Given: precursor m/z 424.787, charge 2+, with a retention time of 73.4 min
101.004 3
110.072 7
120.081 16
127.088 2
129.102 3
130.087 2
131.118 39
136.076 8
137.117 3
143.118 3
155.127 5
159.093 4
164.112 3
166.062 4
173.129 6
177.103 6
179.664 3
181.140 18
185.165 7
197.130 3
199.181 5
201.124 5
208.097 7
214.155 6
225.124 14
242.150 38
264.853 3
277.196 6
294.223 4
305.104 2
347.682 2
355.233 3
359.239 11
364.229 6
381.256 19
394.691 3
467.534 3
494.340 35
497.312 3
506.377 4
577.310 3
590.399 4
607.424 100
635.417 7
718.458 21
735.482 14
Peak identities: 164.11 = y1-NH3, 173.13 = int(LS-CO), 181.14 = y1, 201.12 = int(LS), 214.16 = a2, 225.12 = b2-NH3, 242.15 = b2, 277.20 = y2-NH3, 294.22 = y2, 355.23 = b3, 359.24 = y6-H2O++, 364.23 = y3-NH3, 381.26 = y3, 494.34 = y4, 590.40 = y5-NH3, 607.42 = y5, 718.46 = y6-NH3, 735.48 = y6
First choice: LQILSLR(+6.02) (prob. 99%)
Modifications: a heavy SILAC label on R7 | Formula: C32[13C]6H71N11O10 | Bonds covered: 6 of 6 | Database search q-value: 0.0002 | From protein: Ras suppressor protein 1 (RSU1, Q15404) | Species: Homo sapiens

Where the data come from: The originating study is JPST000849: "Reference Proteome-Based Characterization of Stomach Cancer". Sample source (organism): Homo sapiens. Sample conditions: strain: SNU-1; material: cells; health: stomach cancer; fraction: fraction 7. The proteins had been digested by trypsin. These are HCD spectra acquired on Q Exactive.